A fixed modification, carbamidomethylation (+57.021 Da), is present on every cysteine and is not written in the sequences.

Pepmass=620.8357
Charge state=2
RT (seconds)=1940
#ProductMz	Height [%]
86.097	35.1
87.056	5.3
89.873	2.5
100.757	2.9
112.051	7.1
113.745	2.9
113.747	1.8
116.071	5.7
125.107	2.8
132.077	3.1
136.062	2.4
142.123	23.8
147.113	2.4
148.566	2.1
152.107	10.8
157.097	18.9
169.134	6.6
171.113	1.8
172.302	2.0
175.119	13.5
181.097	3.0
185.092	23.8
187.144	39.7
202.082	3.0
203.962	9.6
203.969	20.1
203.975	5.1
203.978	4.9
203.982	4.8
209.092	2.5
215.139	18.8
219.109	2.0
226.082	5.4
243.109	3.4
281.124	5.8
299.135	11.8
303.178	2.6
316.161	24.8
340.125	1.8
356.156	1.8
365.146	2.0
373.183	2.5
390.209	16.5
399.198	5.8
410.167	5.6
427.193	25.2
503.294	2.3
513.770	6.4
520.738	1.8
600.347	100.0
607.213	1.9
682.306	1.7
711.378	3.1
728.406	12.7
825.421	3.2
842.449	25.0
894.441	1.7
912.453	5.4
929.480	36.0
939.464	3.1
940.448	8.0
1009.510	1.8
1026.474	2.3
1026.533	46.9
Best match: LTPSNQPISQR, probability 99%
Matched intensity: 70%
Precursor neutral mass: 1239.657 Da
Order taken from the database: L1-T2
Ions assigned:
175.119: y1
303.178: y2
390.209: y3
503.294: y4
600.347: y5
728.406: y6
842.449: y7
929.480: y8
1026.533: y9
513.770: y9++
215.139: b2
373.183: y3-NH3
711.378: y6-NH3
825.421: y7-NH3
912.453: y8-NH3
1009.510: y9-NH3
187.144: a2
157.097: int(PS-CO)
185.092: int(PS)
202.082: int(SN)
243.109: int(NQ)
281.124: int(PSN-H2O)
299.135: int(PSN)
427.193: int(PSNQ)
86.097: imm(L/I)
87.056: imm(N)

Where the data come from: Proteins were cut into peptides with trypsin. Instrument: Q Exactive.